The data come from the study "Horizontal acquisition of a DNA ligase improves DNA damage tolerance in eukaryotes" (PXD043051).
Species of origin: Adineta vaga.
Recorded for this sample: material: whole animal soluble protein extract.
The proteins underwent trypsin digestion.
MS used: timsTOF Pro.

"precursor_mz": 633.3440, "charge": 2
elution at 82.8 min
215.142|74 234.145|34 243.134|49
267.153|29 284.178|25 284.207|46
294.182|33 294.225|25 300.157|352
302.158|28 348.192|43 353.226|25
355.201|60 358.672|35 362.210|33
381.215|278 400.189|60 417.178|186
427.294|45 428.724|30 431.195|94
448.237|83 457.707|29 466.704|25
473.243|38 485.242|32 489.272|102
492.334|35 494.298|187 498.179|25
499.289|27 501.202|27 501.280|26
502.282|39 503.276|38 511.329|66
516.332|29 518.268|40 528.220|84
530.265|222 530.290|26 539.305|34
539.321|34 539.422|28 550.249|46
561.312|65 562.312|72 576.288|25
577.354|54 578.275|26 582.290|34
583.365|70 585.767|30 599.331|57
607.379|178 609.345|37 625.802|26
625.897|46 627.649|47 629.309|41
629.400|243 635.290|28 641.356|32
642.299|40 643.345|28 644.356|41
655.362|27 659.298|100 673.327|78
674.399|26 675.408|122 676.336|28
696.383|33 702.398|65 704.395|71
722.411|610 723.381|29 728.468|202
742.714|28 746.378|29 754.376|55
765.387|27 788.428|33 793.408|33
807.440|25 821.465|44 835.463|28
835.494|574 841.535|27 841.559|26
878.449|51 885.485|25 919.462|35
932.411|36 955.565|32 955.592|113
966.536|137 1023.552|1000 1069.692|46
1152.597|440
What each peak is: 234.145 y2 | 381.215 y3 | 494.298 y4 | 607.379 y5 | 722.411 y6 | 835.494 y7 | 966.536 y8 | 1023.552 y9 | 1152.597 y10 | 243.134 b2 | 300.157 b3 | 431.195 b4 | 659.298 b6 | 885.485 b8 | 704.395 y6-H2O | 503.276 y9-H2O++ | 754.376 b7-H2O | 215.142 a2 | 348.192 internal IFS | 417.178 internal GMID | 473.243 internal MIDI | 489.272 internal DIIF
First choice: LEGMIDIIFSK - 70%; alternatively LEGMIDILFSK - 30%
I/L variants: identical fragment masses.
Neutral mass: 1264.673 Da
Likely interfering peptide: TPLNLVLILDR/2 at m/z 633.89, with 539.321 b5 | 629.400 y5 | 728.468 y6 | 955.592 y8